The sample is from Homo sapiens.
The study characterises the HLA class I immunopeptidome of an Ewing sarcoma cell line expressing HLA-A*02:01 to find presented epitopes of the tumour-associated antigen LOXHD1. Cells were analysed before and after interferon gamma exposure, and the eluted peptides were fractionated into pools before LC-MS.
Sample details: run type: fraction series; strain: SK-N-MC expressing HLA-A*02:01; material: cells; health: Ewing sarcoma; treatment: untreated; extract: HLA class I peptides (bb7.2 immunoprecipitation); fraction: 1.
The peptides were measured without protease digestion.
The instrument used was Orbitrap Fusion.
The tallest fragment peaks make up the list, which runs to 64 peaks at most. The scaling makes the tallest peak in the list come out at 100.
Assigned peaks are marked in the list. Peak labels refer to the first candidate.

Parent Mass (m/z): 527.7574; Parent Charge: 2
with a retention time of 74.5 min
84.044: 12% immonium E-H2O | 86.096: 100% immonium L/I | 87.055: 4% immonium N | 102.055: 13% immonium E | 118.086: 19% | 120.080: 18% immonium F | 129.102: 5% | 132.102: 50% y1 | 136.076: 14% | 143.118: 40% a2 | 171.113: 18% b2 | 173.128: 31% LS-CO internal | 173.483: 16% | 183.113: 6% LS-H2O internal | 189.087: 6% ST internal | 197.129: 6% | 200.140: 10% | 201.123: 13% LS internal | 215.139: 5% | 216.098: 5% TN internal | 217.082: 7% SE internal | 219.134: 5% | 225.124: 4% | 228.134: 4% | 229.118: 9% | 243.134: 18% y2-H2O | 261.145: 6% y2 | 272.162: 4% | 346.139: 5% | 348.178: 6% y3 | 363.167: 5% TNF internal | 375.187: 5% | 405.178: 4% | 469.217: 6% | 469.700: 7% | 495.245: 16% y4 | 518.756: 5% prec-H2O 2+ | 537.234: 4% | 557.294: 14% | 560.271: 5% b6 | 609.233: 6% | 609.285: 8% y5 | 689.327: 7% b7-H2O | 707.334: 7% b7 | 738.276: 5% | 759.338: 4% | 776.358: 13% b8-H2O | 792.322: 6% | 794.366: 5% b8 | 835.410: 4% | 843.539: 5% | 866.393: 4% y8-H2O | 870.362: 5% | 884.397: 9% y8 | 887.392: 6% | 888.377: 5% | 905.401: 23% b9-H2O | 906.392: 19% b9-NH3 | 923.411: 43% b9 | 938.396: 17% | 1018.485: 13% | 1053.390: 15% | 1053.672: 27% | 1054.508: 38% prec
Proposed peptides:
  GLSSTNFSEL, 99%
Molecular formula: C45H71N11O18
Theoretical neutral mass: 1053.4979 Da
Cleavages seen: 6 of 9
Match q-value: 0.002
Measured neutral mass: 1053.500 Da
Stretches of unproven order: G1-L2, S3-T5